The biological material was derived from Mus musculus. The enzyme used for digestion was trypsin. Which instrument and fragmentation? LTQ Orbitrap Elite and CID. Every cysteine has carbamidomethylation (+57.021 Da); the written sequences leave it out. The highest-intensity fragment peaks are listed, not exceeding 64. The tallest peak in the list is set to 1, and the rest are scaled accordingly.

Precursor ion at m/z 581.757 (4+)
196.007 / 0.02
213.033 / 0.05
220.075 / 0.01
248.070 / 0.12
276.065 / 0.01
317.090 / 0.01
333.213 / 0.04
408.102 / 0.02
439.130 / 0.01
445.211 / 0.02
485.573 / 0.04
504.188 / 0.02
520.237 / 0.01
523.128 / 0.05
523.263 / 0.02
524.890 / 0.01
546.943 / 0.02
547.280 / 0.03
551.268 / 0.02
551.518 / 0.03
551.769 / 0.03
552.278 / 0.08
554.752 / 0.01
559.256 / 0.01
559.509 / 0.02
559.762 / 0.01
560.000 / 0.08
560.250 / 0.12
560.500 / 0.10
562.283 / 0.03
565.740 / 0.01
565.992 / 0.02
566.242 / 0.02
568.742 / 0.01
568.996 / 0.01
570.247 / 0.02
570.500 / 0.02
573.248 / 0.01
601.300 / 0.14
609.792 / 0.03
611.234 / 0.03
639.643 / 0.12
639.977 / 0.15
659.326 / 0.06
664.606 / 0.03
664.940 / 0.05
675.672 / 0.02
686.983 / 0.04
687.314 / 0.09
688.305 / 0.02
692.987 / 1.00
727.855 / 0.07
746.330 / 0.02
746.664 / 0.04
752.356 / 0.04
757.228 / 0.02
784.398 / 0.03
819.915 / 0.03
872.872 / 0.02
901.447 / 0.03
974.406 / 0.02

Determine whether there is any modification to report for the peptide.
Yes, specifically oxidation to kynurenine on W14.

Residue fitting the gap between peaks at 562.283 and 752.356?
The gap equals 190.073 and corresponds to tryptophan (W) with oxidation to kynurenine, which has a residue mass of 190.074.

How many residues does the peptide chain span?
Residues: 19.

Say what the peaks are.
mz,ion
220.075,a2
248.070,b2
276.065,int. CD
333.213,y3
408.102,b3
439.130,int. CDY
445.211,y7(2+)
485.573,y12(3+)
504.188,b8(2+)
523.128,b4
523.263,y13(3+)
524.890,b13(3+)
546.943,y14(3+)
547.280,y14(3+) iso1
552.278,y9(2+)
560.000,y18(4+)
560.250,y18(4+) iso1
560.500,y18(4+) iso2
562.283,y5
601.300,y15(3+)
609.792,y10(2+)
611.234,b10(2+)
639.643,y16(3+)
639.977,y16(3+) iso1
659.326,y11(2+)
664.606,b16(3+)
664.940,b16(3+) iso1
692.987,y17(3+)
727.855,y12(2+)
746.330,y18(3+)
746.664,y18(3+) iso1
752.356,y6
757.228,b6
784.398,y13(2+)
819.915,y14(2+)
872.872,b14-H2O(2+)
901.447,y15(2+)

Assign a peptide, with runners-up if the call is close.
1. SCCDYALHVDITHW[Trp->Kynurenin]NDSVK (0.90)